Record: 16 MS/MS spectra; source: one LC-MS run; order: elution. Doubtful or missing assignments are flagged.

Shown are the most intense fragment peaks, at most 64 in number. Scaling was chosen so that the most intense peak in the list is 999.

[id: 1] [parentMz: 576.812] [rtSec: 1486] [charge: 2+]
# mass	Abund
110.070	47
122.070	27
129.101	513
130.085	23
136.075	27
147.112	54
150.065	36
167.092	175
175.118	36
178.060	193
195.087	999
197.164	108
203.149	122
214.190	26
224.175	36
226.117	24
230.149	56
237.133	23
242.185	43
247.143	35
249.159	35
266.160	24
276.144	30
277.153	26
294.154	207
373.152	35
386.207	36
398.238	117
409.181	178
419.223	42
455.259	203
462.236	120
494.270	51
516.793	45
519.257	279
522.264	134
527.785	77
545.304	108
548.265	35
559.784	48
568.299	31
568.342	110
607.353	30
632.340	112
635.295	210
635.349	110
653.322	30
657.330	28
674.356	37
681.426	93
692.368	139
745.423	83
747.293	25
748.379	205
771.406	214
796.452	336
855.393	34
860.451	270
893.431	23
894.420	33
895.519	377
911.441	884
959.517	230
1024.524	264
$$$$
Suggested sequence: KIYLSETDR[Dimethyl] - 90%
Residues whose order the peaks leave open: T7-D8
Peak annotations: y7 = 911.441 | y8 = 1024.524 | y5 = 635.295 | y6 = 748.379 | y1 = 203.149 | b2 = 242.185 | y3 = 419.223 | b2-H2O = 224.175 | y4 = 548.265 | y7-NH3 = 894.420 | precursor-NH3++ = 568.299 | immonium Y = 136.075 | a2 = 214.190 | y7-H2O = 893.431

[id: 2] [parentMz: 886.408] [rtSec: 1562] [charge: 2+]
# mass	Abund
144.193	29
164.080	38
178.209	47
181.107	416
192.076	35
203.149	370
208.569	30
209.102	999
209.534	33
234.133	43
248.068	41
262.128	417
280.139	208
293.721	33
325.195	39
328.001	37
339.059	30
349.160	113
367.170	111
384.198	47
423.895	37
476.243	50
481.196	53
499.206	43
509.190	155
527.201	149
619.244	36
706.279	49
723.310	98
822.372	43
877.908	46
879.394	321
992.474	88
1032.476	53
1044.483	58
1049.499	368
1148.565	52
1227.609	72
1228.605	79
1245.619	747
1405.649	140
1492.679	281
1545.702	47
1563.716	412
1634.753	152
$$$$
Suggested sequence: HAASC[Carbamidomethyl]PVGLGVSC[Carbamidomethyl]SADR[Dimethyl] - 90%
Residues whose order the peaks leave open: V7-G8, S12-C13, S14-D16
Peak annotations: b2 = 209.102 | y12 = 1245.619 | b3-H2O = 262.128 | a2 = 181.107 | y15 = 1563.716 | y1 = 203.149 | y8 = 879.394 | y14 = 1492.679 | b3 = 280.139 | b5-H2O = 509.190 | y16 = 1634.753 | b5 = 527.201 | y13 = 1405.649 | b4-H2O = 349.160 | b4 = 367.170 | y6 = 723.310 | y9 = 992.474 | y12-H2O M+1 = 1228.605 | y12-H2O = 1227.609 | y10-NH3 = 1032.476 | y11 = 1148.565 | y4 = 476.243 | y6-NH3 = 706.279 | y15-H2O = 1545.702 | a5 = 499.206 | y7 = 822.372 | internal SC[Carbamidomethyl] = 248.068 | y5-NH3 = 619.244

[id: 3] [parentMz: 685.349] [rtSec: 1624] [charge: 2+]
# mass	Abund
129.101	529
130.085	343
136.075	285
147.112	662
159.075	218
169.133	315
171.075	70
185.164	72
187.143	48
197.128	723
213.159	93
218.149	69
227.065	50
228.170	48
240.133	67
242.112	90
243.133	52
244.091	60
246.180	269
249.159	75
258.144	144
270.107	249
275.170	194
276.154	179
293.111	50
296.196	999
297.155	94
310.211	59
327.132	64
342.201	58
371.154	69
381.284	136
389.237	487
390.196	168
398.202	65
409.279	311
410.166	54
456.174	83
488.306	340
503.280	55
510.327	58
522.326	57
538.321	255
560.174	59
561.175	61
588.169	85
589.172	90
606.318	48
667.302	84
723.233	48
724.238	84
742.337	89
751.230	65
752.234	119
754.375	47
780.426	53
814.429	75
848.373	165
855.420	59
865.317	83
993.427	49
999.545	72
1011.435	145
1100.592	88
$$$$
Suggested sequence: [Delta:H(2)C(2)]-DQTGKEYYIVK - 85%
Residues whose order the peaks leave open: D1-Q2, G4-K5, E6-Y7
Peak annotations: y1 = 147.112 | y1-H2O = 129.101 | y1-NH3 = 130.085 | immonium Y = 136.075 | y2 = 246.180 | b2 = 270.107 | b7 = 848.373 | b8 = 1011.435 | a2 = 242.112 | y9 = 1100.592 | b6-H2O = 667.302 | internal EYY = 456.174 | y6 = 814.429 | y8 = 999.545 | b3 = 371.154 | y4 = 522.326 | b4-H2O = 410.166 | b8-H2O = 993.427 | y2-H2O = 228.170 | y10-NH3++ = 606.318

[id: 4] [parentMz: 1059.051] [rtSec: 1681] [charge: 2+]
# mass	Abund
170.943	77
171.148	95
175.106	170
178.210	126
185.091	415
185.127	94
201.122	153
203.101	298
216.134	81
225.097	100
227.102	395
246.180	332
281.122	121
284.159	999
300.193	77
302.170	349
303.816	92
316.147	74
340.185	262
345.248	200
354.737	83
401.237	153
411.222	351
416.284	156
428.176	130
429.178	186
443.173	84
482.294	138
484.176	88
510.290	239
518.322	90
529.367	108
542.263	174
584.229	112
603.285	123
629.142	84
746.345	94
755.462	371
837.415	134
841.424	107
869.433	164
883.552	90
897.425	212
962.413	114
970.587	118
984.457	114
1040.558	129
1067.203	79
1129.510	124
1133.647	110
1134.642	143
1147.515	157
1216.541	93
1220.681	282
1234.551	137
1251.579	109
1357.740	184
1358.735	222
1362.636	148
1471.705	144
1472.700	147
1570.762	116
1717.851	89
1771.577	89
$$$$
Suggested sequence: not identified

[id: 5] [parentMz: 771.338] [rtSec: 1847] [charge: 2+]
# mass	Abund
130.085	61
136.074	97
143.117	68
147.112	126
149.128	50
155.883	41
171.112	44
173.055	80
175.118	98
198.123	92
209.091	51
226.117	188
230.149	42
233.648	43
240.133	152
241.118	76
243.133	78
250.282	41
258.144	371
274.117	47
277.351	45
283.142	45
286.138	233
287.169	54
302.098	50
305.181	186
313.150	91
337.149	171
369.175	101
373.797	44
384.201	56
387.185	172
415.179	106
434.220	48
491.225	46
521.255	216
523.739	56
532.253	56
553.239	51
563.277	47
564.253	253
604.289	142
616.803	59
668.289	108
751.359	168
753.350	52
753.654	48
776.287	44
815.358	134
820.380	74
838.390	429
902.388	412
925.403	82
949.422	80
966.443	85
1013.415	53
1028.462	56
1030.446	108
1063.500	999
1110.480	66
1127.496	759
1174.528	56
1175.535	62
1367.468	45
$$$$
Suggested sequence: N[Deamidated]GIEPQSFM[Oxidation]SEGTK - 98%
Residues whose order the peaks leave open: N1-G2, G12-T13
Peak annotations: y10-CH4SO = 1063.500 | y10 = 1127.496 | y8-CH4SO = 838.390 | y8 = 902.388 | a3 = 258.144 | y10++ = 564.253 | b3 = 286.138 | y5 = 521.255 | internal PQ = 226.117 | y3 = 305.181 | a4 = 387.185 | y7-CH4SO = 751.359 | y6-CH4SO = 604.289 | y7 = 815.358 | y1 = 147.112 | y6 = 668.289 | y9 = 1030.446 | b4 = 415.179 | internal PQ-CO = 198.123 | internal PQS = 313.150 | y9-CH4SO = 966.443 | b2 = 173.055 | internal IE = 243.133 | internal GI-CO = 143.117 | y10-NH3 = 1110.480 | y1-NH3 = 130.085 | y10-CH4SO++ = 532.253 | y3-H2O = 287.169 | y9-NH3 = 1013.415 | y4 = 434.220 | internal GI = 171.112 | y2-H2O = 230.149

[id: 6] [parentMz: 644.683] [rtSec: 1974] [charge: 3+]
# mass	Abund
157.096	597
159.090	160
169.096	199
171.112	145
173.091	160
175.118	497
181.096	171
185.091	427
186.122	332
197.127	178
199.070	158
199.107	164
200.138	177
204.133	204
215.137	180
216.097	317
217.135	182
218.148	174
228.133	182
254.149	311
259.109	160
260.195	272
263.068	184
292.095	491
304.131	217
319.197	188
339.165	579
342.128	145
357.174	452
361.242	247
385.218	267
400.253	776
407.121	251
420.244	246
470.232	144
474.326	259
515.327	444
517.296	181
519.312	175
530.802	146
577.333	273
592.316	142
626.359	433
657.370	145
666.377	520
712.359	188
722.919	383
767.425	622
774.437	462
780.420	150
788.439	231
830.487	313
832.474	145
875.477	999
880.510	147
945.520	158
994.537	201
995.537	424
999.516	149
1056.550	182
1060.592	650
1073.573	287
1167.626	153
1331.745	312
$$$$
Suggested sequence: SPTAMLGTIK[Carbamidomethyl]TGQDLTIK - 90%
Residues whose order the peaks leave open: S1-P2, T3-A4, G7-I9, G12-D14, I17-K18
Peak annotations: y8 = 875.477 | internal TIK[Carbamidomethyl] = 400.253 | y9 = 1060.592 | a2 = 157.096 | b4-H2O = 339.165 | y12++ = 666.377 | y7 = 774.437 | b4 = 357.174 | b2 = 185.091 | y13++ = 722.919 | y12 = 1331.745 | y2 = 260.195 | y4 = 474.326 | y3 = 361.242 | y14++ = 788.439 | internal TAM = 304.131 | y9++ = 530.802 | y12-H2O++ = 657.370

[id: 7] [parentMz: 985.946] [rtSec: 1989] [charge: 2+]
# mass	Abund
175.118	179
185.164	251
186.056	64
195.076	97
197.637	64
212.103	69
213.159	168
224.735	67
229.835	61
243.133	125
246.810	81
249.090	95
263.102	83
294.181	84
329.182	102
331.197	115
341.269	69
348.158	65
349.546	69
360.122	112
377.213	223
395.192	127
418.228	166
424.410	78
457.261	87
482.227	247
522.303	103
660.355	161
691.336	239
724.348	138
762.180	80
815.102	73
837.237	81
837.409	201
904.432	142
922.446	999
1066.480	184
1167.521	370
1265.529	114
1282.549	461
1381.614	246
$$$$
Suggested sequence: VLETM[Oxidation]VDTNDEW[Dioxidation]ITTR - 85%
Residues whose order the peaks leave open: V1-L2, E3-M5, N9-D10, E11-I13
Peak annotations: y10 = 1282.549 | y9 = 1167.521 | a2 = 185.164 | y11 = 1381.614 | y5-NH3 = 691.336 | y3 = 377.213 | y6 = 837.409 | y8 = 1066.480 | y1 = 175.118 | b2 = 213.159 | internal LE = 243.133 | y10-NH3 = 1265.529 | internal TM[Oxidation] = 249.090 | internal TM[Oxidation]V = 348.158

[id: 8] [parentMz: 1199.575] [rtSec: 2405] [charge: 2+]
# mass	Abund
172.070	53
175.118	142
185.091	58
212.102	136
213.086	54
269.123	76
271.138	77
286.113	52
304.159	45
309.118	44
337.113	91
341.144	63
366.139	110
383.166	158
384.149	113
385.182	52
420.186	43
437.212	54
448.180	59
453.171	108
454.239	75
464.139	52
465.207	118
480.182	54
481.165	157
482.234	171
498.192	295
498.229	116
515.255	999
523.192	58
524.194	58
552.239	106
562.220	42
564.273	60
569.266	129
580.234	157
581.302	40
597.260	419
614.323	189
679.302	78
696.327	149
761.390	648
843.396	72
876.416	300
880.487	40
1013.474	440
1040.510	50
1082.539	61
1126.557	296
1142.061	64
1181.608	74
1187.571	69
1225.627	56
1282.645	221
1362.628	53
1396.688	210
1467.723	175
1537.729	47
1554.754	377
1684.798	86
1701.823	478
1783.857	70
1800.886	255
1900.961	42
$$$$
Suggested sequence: DPNGNVVFSANGVIHDFVPNER at M+1 - 99%
Residues whose order the peaks leave open: D1-P2, N3-G4, P19-N20
Peak annotations: y4 = 515.255 | y6 = 761.390 | y15 = 1701.823 | y8 = 1013.474 | b6 = 597.260 | y14 = 1554.754 | y7 = 876.416 | y9 = 1126.557 | b5 = 498.192 | y16 = 1800.886 | y11 = 1282.645 | y12 = 1396.688 | y5 = 614.323 | y13 = 1467.723 | internal PNGNV = 482.234 | internal PNGN = 383.166 | b6-NH3 = 580.234 | b5-NH3 = 481.165 | b7 = 696.327 | y1 = 175.118 | internal PN = 212.102 | a6 = 569.266 | y4-NH3 = 498.229 | b4 = 384.149 | b4-H2O = 366.139 | y15-NH3 = 1684.798 | b7-NH3 = 679.302 | internal GNV = 271.138 | internal PNG = 269.123 | b8 = 843.396 | internal PNE = 341.144 | a2 = 185.091 | y10 = 1225.627 | b2 = 213.086 | b5-H2O = 480.182 | internal NG = 172.070 | internal NGNV = 385.182 | internal NGN = 286.113 | y14-NH3 = 1537.729 | y2 = 304.159 | b3-H2O = 309.118 | internal FSAN = 420.186 | internal PNGNVV = 581.302

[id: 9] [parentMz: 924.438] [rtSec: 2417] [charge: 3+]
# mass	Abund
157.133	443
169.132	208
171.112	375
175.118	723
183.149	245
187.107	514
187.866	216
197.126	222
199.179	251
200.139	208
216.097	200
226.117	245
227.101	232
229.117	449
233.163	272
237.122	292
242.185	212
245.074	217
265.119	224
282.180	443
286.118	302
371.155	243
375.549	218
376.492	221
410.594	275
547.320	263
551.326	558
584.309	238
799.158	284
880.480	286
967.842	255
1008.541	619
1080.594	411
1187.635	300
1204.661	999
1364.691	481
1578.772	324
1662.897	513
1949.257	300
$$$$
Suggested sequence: AIDNEFSGNMIDVC[Carbamidomethyl]PVGALTDKTFR at M+1 - 85%
Residues whose order the peaks leave open: A1-I11, D12-V13, P15-V16, G17-A18, L19-D21, K22-F24
Peak annotations: y11 = 1204.661 | y1 = 175.118 | y9 = 1008.541 | y4 = 551.326 | y12 = 1364.691 | a2 = 157.133 | y14 = 1578.772 | y11-NH3 = 1187.635 | y7 = 880.480

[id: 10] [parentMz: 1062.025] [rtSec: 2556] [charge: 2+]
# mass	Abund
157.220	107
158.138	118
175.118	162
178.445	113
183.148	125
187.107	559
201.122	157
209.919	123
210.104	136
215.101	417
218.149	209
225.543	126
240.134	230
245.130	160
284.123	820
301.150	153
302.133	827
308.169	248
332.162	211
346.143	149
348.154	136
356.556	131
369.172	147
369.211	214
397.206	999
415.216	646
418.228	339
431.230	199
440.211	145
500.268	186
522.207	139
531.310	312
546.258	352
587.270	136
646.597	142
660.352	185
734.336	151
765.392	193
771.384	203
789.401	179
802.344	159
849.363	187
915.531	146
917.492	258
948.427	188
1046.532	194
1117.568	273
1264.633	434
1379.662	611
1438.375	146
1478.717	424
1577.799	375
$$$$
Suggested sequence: DVSLMVVDFAEKEEIGE[Methyl]AK - 90%
Residues whose order the peaks leave open: D1-V2, G16-E17, A18-K19
Peak annotations: b4-H2O = 397.206 | b3 = 302.133 | b3-H2O = 284.123 | b4 = 415.216 | y12 = 1379.662 | a2 = 187.107 | y11 = 1264.633 | y13 = 1478.717 | b2 = 215.101 | y14 = 1577.799 | b5 = 546.258 | y4 = 418.228 | y5 = 531.310 | y10 = 1117.568 | y8 = 917.492 | internal SLM = 332.162 | y2 = 218.149 | y7-H2O = 771.384 | internal VSLM = 431.230 | y9 = 1046.532 | internal KEEI = 500.268 | y6 = 660.352 | y7 = 789.401 | internal LM = 245.130 | y2-NH3 = 201.122 | internal FAE = 348.154

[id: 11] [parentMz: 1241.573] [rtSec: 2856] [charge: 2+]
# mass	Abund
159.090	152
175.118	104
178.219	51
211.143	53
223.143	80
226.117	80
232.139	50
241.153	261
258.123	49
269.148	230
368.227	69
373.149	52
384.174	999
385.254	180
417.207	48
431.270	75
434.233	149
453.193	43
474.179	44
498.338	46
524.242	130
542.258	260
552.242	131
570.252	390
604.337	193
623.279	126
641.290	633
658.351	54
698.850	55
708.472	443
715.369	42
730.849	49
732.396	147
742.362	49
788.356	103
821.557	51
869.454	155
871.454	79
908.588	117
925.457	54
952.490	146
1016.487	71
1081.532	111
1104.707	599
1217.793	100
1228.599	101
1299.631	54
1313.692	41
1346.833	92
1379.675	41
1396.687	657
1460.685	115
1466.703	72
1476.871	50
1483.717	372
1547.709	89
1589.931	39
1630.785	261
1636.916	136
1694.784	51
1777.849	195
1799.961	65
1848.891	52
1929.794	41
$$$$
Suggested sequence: [Delta:H(2)C(2)]-ELDWAFFSPAFEM[Oxidation]HQGITTGR - 90%
Residues whose order the peaks leave open: E1-L2, P9-E12, G16-I17
Peak annotations: b3 = 384.174 | y13-CH4SO = 1396.687 | b5 = 641.290 | b4 = 570.252 | y14-CH4SO = 1483.717 | a2 = 241.153 | y15-CH4SO = 1630.785 | a4 = 542.258 | b2 = 269.148 | y16-CH4SO = 1777.849 | y6 = 604.337 | y8 = 869.454 | immonium W = 159.090 | y4 = 434.233 | y7 = 732.396 | y9-CH4SO = 952.490 | b4-H2O = 552.242 | b5-H2O = 623.279 | y13 = 1460.685 | y10-CH4SO = 1081.532 | y1 = 175.118 | b6 = 788.356 | y11-CH4SO = 1228.599 | y14 = 1547.709 | y9 = 1016.487 | y13-CH4SO++ = 698.850 | y12-CH4SO = 1299.631 | y17-CH4SO = 1848.891 | internal DWA = 373.149 | y15 = 1694.784 | y2 = 232.139 | y13++ = 730.849 | internal WA = 258.123 | y4-NH3 = 417.207 | y7-NH3 = 715.369

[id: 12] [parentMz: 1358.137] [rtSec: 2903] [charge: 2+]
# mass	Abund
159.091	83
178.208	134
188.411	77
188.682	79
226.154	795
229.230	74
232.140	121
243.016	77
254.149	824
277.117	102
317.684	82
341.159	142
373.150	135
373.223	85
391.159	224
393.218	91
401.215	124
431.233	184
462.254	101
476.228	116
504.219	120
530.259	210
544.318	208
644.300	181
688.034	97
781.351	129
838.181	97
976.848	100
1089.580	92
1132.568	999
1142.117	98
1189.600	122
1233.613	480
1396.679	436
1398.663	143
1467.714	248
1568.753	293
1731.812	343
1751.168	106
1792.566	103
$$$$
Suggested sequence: [Delta:H(2)C(2)]-NIFENPGWYTAYTPYQAEIAQGR - 85%
Residues whose order the peaks leave open: N1-I2, P6-W8, P14-E18, A20-Q21, G22-R23
Peak annotations: y10 = 1132.568 | b2 = 254.149 | a2 = 226.154 | y11 = 1233.613 | y12 = 1396.679 | y15 = 1731.812 | y14 = 1568.753 | y13 = 1467.714 | internal FEN = 391.159 | b4 = 530.259 | y5 = 544.318 | y4 = 431.233 | b5 = 644.300 | internal PGW = 341.159 | internal FEN-H2O = 373.150 | b7-NH3 = 781.351 | b3 = 401.215 | y2 = 232.140 | internal PGWY = 504.219 | internal FE = 277.117 | a3 = 373.223 | immonium W = 159.091

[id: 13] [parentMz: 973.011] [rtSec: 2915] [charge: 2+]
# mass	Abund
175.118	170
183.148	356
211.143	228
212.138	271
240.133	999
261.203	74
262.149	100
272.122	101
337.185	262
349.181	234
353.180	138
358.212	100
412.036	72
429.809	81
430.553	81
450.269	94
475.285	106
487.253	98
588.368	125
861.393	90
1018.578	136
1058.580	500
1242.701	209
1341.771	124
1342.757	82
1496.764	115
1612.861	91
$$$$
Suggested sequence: [Delta:H(2)C(2)]-VNPIFENSTESILNTIK - 40%
Peak annotations: b2 = 240.133 | a2 = 212.138 | b3 = 337.185 | y9 = 1018.578 | y5 = 588.368 | y4 = 475.285 | internal PIF = 358.212 | internal PIFE = 487.253 | b4 = 450.269

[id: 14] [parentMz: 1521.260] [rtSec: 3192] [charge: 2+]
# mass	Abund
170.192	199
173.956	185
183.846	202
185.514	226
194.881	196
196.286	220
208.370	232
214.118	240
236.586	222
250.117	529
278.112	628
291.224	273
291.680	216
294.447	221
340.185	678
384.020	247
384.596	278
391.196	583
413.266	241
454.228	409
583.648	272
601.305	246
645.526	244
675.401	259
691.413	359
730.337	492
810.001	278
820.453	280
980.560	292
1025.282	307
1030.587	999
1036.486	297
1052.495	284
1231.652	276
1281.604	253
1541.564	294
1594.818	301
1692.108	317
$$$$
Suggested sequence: NYLEPLENFEVVNTFSNPIEGLNFLK at M+1 - 55%
Peak annotations: y9 = 1030.587 | internal LEP = 340.185 | b2 = 278.112 | b3 = 391.196 | a2 = 250.117 | internal PLENFE = 730.337 | internal PLEN = 454.228 | y6 = 691.413 | y7 = 820.453 | y11 = 1231.652

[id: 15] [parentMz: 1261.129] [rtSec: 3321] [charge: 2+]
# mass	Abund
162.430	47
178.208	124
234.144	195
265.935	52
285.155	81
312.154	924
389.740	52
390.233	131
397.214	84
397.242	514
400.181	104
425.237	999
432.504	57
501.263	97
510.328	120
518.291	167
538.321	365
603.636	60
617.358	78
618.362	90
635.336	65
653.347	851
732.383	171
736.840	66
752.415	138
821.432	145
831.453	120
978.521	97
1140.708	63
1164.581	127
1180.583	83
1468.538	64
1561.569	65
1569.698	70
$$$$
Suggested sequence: [Delta:H(2)C(2)]-LGDLIDVSIFEEGEFVDVQGVSK - 90%
Residues whose order the peaks leave open: L1-D3, S8-E12, G13-E14, G20-V21, S22-K23
Peak annotations: b4 = 425.237 | b3 = 312.154 | b6 = 653.347 | a4 = 397.242 | b5 = 538.321 | y2 = 234.144 | y7 = 732.383 | y5 = 518.291 | b8-H2O = 821.432 | b7 = 752.415 | y4 = 390.233 | y11 = 1164.581 | a5 = 510.328 | y8 = 831.453 | internal DVQG = 400.181 | y9 = 978.521 | y5-NH3 = 501.263 | internal VQG = 285.155 | y6 = 617.358 | b6-H2O = 635.336

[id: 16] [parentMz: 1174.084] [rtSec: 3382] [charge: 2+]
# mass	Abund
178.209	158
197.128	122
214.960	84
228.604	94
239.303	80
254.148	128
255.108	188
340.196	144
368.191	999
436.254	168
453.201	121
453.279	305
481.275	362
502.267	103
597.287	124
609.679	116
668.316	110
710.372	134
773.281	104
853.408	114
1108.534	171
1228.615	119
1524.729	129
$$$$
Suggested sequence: [Delta:H(2)C(2)]-IGGNIIDNPAELEQFLTDFSK - 40%
Peak annotations: b4 = 368.191 | b5 = 481.275 | a5 = 453.279 | a4 = 340.196 | y6 = 710.372 | b3 = 254.148 | y5 = 597.287 | b2 = 197.128

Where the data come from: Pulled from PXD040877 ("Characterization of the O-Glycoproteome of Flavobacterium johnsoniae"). Sample origin: Flavobacterium johnsoniae UW101. Sample conditions: strain: UW101; material: soluble fraction; extract: SDS-PAGE gel bands, trypsin digest. Protease: trypsin. The spectra were recorded on Orbitrap Fusion Lumos.